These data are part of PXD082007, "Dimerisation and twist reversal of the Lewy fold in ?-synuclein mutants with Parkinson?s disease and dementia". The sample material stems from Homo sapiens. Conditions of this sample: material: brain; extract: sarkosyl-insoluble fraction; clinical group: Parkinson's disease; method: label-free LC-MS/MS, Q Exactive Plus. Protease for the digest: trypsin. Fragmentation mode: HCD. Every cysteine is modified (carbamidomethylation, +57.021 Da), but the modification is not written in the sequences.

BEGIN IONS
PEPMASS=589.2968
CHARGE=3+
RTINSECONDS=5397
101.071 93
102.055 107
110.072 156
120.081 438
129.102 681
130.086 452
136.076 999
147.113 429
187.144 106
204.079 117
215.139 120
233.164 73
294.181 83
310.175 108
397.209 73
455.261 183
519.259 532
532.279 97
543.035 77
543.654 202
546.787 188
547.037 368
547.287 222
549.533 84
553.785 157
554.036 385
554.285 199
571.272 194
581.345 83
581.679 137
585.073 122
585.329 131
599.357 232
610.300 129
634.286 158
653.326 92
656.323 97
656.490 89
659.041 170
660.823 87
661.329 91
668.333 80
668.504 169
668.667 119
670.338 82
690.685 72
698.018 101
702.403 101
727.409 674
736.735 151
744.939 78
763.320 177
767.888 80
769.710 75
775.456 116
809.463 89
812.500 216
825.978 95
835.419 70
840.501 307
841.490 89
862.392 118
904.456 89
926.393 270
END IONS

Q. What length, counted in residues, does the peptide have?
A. 14 residues in total.

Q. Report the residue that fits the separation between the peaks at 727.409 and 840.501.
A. The match is leucine or isoleucine (L/I): gap 113.092, residue mass 113.084.

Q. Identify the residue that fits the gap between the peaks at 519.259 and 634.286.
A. Difference 115.027, in line with aspartate (D) (residue mass 115.027).

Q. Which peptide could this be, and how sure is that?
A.
#1 IRLSEQIYEDPM(ox)QK (99%)

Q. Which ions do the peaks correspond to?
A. {"imm(Q)": 101.071, "imm(E)": 102.055, "y1-H2O+": 129.102, "y1-NH3+": 130.086, "imm(Y)": 136.076, "y1+": 147.113, "y4-CH4SO+": 455.261, "y4+": 519.259, "b5-H2O+": 581.345, "b5+": 599.357, "y5+": 634.286, "b6+": 727.409, "a7+": 812.500, "b7+": 840.501, "y7-CH4SO+": 862.392, "y7+": 926.393}

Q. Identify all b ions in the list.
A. b5, b6 and b7.